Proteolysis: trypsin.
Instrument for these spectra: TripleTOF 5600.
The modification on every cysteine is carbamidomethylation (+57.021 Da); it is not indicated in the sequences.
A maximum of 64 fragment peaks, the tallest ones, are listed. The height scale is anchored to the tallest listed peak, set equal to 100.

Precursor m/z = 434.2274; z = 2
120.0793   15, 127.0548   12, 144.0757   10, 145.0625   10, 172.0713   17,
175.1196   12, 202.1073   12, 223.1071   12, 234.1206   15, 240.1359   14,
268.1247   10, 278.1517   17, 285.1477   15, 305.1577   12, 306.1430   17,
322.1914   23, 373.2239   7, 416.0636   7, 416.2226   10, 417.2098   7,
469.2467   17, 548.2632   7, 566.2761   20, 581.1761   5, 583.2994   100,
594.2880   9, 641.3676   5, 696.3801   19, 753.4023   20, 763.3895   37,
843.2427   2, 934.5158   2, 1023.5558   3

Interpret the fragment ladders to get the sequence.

A neutral mass of 866.440 Da follows from the precursor at m/z 434.2274 with charge 2+.

y-ion series, C-terminus onward, starting at 19.018 (water plus a proton):
y1 175.1196: +156.1018 = R
y2 322.1914: +147.0718 = F
y3 469.2467: +147.0553 = F
y4 583.2994: +114.0527 = N
y5 696.3801: +113.0807 = L/I
y6 753.4023: +57.0222 = G
Subtracting the last y ion from MH+: 114.05 = N

Match = NGINFFR, mass (calc.) = 866.440 Da. Telling L from I takes more than these masses.

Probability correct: 99%
Peaks accounted for: [(120.0793, "imm F"), (144.0757, "a_2"), (172.0713, "b_2"), (175.1196, "y_1"), (268.1247, "b_3-NH3"), (305.1577, "y_2-NH3"), (322.1914, "y_2"), (469.2467, "y_3"), (566.2761, "y_4-NH3"), (583.2994, "y_4"), (696.3801, "y_5"), (753.4023, "y_6")]